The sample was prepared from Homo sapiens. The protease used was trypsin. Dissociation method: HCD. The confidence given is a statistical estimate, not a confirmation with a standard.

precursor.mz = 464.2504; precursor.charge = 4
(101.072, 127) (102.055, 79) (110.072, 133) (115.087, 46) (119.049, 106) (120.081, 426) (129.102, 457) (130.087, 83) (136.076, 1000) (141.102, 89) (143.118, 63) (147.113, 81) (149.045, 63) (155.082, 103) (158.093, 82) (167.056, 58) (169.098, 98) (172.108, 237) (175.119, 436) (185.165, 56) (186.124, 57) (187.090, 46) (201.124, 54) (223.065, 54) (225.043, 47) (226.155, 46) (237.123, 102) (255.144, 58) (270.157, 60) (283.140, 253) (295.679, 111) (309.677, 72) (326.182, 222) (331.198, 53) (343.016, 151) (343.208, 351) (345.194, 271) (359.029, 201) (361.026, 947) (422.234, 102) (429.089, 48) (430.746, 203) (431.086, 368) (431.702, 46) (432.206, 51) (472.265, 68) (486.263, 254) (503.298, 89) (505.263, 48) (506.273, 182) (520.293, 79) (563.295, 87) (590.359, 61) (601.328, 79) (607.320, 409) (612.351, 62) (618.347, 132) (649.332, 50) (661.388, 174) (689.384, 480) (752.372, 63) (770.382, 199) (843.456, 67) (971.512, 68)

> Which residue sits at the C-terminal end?
Arginine (R).

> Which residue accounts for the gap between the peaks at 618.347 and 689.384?
Taking the difference yields 71.037, in agreement with alanine (A), residue mass 71.037.

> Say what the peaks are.
y1 = 175.119 | y3 = 343.208 | y3^2 = 172.108 | y4 = 506.273 | y5 = 607.320 | y6 = 770.382 | b5 = 505.263 | b6 = 618.347 | b6^2 = 309.677 | b7 = 689.384 | b7^2 = 345.194 | b9 = 843.456 | b9^2 = 422.234 | b10 = 971.512 | b10^2 = 486.263 | y1-NH3 = 158.093 | y3-NH3 = 326.182 | y6-H2O = 752.372 | a7 = 661.388 | int. AP-CO = 141.102 | int. GP = 155.082 | int. AP = 169.098 | int. PGQ = 283.140 | immonium Q = 101.072 | immonium H = 110.072 | immonium Y = 136.076

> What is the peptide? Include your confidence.
HRGPGLAPGQLYTYPAR
Confidence in the match: probable
Lower-ranked matches: nothing close

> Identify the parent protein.
Zinc finger protein DPF3 (DPF3, Q92784), residues 61 to 77; number of other genes with the same peptide: 1.

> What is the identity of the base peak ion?
Identity of m/z 136.076: immonium Y - the immonium ion of tyrosine.